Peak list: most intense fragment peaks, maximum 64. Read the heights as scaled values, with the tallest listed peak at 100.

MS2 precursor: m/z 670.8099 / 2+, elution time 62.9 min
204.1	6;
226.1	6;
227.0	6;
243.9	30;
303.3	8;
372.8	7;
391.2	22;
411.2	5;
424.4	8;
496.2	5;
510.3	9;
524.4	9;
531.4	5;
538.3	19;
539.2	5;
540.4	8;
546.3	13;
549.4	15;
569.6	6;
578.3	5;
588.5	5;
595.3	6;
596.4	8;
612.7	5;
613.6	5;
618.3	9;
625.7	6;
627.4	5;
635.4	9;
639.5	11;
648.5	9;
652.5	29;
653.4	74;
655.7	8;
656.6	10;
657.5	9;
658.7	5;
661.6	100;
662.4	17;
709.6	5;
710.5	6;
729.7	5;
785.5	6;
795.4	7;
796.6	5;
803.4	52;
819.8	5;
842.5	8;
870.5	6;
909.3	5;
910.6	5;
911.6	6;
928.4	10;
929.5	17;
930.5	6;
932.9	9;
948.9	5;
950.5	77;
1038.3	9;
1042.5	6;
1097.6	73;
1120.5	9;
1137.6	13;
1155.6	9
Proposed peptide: none found
Neutral mass: 1339.605 Da

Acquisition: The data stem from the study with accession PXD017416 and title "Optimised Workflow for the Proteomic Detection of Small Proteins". Material from Bacillus subtilis subsp. subtilis str. 168 was analysed. The sample: strain: 168 trp+; material: cells; extract: trypsin digest; method: LTQ Orbitrap Elite, CID. Digestion: trypsin. Fragmentation: CID. Fragments were measured at unit resolution, so match them within 0.5 m/z.